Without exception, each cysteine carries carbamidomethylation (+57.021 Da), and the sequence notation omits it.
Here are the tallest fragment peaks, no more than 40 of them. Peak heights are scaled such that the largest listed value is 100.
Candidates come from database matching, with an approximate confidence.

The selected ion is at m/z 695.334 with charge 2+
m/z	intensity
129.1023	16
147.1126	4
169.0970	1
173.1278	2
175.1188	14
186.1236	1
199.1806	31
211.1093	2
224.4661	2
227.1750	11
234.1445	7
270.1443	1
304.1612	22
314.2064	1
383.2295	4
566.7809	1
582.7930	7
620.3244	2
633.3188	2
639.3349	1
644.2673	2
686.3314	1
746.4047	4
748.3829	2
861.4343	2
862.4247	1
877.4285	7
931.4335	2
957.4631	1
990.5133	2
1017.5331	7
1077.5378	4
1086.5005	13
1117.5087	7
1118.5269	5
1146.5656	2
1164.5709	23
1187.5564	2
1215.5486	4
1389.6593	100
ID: AGEDRDLTVEER
Estimated probability: 99%
Other contenders: nothing close
Elemental formula: C55H92N18O24 | Calculated monoisotopic mass: 1388.6532 Da | Matched intensity: 55% | Source protein: 14-3-3 domain-containing protein (BJF96_g4740, A0A444S428) | Location: 30-41 | Taxon: Verticillium dahliae | Residues the ladder does not order: A1-E3, T8-V9
Annotation: p (1389.6593); y(2) (304.1612); y(1) (175.1188); b(10) (1086.5005); y(8) (1017.5331); b(11) (1215.5486); y(6) (746.4047); b(6) (644.2673); y(5) (633.3188); a(11) (1187.5564); y(7) (861.4343); p-H2O++ (686.3314); y(9)++ (566.7809); internal LTV (314.2064); b(9) (957.4631)

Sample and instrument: Biological source: Verticillium dahliae JR2. Sample details: strain: JR2; material: mycelium; medium: simulated xylem medium; time: 2 days; extract: GFP pull-down eluate. Proteins were proteolysed with trypsin. The spectra were recorded on Q Exactive HF. The software merged each recognised isotope cluster into one peak at charge 1.